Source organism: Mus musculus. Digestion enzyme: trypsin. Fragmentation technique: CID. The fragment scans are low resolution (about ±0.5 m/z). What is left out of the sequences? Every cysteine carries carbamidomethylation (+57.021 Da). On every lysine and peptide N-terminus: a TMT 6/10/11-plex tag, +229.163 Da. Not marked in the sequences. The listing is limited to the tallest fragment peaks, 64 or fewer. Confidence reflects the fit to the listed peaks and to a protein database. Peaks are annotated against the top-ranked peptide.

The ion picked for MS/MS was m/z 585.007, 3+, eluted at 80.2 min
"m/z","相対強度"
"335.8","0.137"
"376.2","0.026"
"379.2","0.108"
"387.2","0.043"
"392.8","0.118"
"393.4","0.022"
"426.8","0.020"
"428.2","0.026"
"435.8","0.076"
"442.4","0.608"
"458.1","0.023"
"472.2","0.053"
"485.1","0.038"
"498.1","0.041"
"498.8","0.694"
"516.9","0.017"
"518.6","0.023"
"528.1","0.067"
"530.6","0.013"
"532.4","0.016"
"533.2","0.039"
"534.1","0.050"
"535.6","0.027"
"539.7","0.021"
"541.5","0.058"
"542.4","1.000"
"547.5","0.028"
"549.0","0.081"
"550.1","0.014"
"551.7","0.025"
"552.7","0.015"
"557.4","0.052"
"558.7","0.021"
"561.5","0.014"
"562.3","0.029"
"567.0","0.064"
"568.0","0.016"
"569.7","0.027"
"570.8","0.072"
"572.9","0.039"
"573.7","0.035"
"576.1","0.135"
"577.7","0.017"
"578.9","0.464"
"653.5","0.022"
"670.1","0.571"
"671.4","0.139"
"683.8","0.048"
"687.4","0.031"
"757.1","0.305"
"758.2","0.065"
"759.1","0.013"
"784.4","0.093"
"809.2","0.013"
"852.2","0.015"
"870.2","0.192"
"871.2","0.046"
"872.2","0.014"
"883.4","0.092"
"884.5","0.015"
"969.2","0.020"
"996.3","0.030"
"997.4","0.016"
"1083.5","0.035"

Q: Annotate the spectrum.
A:
- 335.8: y6++
- 379.2: y7++
- 387.2: y3
- 392.8: b5++
- 435.8: y8++
- 442.4: b2 or b6++
- 458.1: y4
- 485.1: y9++
- 498.8: b7++
- 542.4: b8++
- 578.9: p-H2O+++
- 670.1: y6
- 671.4: b4
- 683.8: b11++
- 757.1: y7
- 758.2: y7 iso1
- 784.4: b5
- 870.2: y8
- 871.2: y8 iso1
- 883.4: b6
- 884.5: b6 iso1
- 969.2: y9
- 1083.5: b8

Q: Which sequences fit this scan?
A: VLTQLVLSPDAPDR
Estimated confidence: 99%
Alternatives: none

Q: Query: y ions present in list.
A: y3, y4, y6, y7, y8 and y9.

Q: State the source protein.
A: RNA polymerase II subunit A C-terminal domain phosphatase (Ctdp1, Q7TSG2), residues 657 to 670.

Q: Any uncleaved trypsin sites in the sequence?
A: Missed cleavages: none.

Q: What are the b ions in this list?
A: b4, b5, b6, b7, b8 and b11.